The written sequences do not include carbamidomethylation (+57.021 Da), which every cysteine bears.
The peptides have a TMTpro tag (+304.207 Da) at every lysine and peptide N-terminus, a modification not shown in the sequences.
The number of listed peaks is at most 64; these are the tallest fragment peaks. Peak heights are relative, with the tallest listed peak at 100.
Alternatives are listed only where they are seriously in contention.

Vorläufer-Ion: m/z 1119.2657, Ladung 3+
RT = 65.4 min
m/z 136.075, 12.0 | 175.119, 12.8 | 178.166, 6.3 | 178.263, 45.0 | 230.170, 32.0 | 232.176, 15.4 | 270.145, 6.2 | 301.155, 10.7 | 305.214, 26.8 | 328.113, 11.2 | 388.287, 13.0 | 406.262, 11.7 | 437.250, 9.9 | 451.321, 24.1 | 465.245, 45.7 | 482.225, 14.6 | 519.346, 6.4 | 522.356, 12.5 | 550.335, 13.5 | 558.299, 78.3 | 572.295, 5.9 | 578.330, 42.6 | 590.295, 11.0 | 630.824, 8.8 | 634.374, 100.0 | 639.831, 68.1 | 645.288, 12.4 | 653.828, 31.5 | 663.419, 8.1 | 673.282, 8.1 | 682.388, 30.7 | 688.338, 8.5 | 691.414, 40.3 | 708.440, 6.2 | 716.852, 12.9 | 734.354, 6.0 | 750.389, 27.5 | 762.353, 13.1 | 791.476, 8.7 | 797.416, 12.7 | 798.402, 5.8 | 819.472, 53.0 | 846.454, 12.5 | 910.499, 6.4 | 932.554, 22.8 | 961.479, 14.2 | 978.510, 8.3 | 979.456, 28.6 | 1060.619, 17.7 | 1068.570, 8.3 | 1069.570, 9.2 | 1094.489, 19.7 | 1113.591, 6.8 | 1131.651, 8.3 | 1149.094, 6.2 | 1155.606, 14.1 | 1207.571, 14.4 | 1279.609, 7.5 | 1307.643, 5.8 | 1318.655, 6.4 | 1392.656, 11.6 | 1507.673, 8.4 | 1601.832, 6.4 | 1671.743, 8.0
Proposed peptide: CLLQIQASSGENKYSGTLDCAK (very strong)
Monoisotopic mass: 3354.7733 Da; Cleavages seen: 15 of 21; Taxon: Mus musculus
Fragment assignments: {"136.075": "Y immonium", "305.214": "intact tag", "437.250": "a1", "451.321": "y1", "465.245": "b1", "522.356": "y2", "550.335": "a2", "578.330": "b2", "663.419": "a3", "682.388": "y3", "691.414": "b3", "791.476": "a4", "797.416": "y4", "819.472": "b4", "910.499": "y5", "932.554": "b5", "1060.619": "b6", "1068.570": "y7", "1069.570": "y7 13C", "1113.591": "prec-NH3+++", "1131.651": "b7", "1155.606": "y8", "1318.655": "y9"}

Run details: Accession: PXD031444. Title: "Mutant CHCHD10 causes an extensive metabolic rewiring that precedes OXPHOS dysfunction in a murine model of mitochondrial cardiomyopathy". Sample from Mus musculus. Sample conditions: material: heart. The protease here was trypsin. Acquisition: HCD on Orbitrap Fusion Lumos.